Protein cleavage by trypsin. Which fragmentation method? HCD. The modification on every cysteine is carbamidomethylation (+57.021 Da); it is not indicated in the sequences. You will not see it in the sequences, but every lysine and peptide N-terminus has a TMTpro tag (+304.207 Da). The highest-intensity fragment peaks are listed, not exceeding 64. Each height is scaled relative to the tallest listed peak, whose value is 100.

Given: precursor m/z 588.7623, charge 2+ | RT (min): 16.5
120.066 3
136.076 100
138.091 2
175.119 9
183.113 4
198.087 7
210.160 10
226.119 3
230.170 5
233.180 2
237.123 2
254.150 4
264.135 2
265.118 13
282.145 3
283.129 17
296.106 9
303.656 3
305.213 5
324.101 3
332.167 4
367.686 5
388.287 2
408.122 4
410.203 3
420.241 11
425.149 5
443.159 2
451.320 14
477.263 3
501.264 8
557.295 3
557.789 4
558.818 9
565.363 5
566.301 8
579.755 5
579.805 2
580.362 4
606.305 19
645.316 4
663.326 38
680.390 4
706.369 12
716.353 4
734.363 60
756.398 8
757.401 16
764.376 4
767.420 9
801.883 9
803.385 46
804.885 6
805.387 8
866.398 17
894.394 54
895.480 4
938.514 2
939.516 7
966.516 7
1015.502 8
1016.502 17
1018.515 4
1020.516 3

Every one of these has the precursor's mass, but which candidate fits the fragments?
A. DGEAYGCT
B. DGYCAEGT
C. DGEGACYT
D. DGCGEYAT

Option C. Matching b and y ions: 4 for A, 3 for B, 9 for C and 3 for D.

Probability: 99%
Ion assignments: 120.066 y1, 283.129 y2, 443.159 y3, 420.241 b1, 477.263 b2, 606.305 b3, 663.326 b4, 734.363 b5, 894.394 b6, 265.118 y2-18, 425.149 y3-18, 645.316 b4-18, 716.353 b5-18, 706.369 a5, 866.398 a6, 579.755 p-18^2, 296.106 internal CY-28, 324.101 internal CY, 136.076 immonium Y, 305.213 intact tag